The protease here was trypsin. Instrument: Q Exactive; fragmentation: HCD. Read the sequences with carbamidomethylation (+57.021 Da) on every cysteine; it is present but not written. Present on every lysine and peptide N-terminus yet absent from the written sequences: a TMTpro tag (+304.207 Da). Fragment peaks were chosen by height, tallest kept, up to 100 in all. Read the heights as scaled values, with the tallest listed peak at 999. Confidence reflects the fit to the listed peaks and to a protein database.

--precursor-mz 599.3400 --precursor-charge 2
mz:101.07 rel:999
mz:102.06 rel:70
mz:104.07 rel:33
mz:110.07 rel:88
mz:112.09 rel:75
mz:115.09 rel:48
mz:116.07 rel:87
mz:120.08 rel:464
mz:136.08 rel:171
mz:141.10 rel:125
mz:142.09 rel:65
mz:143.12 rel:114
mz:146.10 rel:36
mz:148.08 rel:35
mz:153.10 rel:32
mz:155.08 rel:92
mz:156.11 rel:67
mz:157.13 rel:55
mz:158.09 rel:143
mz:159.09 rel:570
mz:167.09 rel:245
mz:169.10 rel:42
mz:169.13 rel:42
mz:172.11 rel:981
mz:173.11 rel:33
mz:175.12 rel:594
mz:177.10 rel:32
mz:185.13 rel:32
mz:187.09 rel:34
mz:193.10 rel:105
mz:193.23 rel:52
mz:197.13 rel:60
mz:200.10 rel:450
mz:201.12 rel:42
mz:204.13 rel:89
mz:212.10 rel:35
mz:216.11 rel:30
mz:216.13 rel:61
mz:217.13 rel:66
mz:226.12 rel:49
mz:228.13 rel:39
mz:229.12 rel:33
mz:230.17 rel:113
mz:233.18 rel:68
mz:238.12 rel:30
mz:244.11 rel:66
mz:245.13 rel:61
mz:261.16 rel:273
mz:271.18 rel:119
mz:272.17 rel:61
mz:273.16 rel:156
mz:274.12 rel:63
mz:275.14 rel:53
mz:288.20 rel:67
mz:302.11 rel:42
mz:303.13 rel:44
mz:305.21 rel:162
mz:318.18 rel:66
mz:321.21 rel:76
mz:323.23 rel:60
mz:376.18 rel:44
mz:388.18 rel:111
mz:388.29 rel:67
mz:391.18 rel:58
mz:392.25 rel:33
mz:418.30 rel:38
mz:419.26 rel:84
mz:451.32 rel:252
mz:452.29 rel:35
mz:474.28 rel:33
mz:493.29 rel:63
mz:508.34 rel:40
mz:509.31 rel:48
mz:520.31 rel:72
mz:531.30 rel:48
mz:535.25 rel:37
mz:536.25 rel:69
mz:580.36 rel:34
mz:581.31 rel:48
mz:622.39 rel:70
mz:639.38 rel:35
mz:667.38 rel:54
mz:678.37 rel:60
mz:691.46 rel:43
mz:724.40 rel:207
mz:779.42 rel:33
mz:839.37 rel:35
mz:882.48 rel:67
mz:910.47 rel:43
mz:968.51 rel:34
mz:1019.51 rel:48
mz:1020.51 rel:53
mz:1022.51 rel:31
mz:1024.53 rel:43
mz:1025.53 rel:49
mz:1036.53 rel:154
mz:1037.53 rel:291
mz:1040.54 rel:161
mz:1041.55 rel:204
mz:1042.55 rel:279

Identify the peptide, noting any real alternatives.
{"NTFGWIR": "confident"}

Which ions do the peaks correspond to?
112.09 (imm. R-NH3); 120.08 (imm. F); 158.09 (y1-NH3); 159.09 (imm. W); 175.12 (y1); 271.18 (y2-NH3); 288.20 (y2); 305.21 (tag ion); 391.18 (int(FGW)); 419.26 (b1); 474.28 (y3); 520.31 (b2); 531.30 (y4); 639.38 (a3); 667.38 (b3); 678.37 (y5); 724.40 (b4); 779.42 (y6); 882.48 (a5); 910.47 (b5)

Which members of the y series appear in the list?
y1, y2, y3, y4, y5 and y6.